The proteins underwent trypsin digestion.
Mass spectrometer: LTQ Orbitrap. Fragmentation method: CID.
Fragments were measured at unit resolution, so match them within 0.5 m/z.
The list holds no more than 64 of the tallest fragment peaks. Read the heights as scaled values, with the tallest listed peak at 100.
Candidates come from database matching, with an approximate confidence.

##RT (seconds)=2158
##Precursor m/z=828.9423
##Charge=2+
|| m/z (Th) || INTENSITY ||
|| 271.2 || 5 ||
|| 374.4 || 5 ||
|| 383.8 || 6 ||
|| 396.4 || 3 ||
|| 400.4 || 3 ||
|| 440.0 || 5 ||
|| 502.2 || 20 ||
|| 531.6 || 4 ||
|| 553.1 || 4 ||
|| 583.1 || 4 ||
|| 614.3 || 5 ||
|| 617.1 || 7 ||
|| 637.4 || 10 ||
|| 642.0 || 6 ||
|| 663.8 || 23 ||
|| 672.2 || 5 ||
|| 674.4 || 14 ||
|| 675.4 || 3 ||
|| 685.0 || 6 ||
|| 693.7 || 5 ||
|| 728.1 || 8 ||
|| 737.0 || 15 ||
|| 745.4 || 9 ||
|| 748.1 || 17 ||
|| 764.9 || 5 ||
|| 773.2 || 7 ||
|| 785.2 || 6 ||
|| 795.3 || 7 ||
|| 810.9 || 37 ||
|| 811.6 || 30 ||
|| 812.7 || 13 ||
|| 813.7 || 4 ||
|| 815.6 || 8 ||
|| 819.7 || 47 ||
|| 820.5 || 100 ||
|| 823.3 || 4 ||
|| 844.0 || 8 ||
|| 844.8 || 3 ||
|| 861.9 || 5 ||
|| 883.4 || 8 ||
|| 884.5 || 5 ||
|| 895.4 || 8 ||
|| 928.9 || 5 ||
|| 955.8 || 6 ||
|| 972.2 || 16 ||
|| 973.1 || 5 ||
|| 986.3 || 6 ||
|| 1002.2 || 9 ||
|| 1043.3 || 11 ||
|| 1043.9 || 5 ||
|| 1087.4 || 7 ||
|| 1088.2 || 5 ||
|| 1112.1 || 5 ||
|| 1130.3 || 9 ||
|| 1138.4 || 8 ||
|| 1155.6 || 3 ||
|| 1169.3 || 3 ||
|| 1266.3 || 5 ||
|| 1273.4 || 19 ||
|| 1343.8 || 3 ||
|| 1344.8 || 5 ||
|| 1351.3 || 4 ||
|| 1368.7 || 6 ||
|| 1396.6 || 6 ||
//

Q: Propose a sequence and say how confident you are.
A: QAALWDQVKDQLNK, high

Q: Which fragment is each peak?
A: y4 502.2 | b5-NH3 553.1 | y5 617.1 | y10++ 637.4 | b6 685.0 | y11++ 693.7 | y6-NH3 728.1 | y6 745.4 | y13++ 764.9 | a7 785.2 | parent-H2O++ 819.7 | b8-NH3 895.4 | y8 972.2 | y8 isotope 973.1 | y9 1087.4 | b10-NH3 1138.4 | b11-NH3 1266.3 | y10 1273.4 | b12 1396.6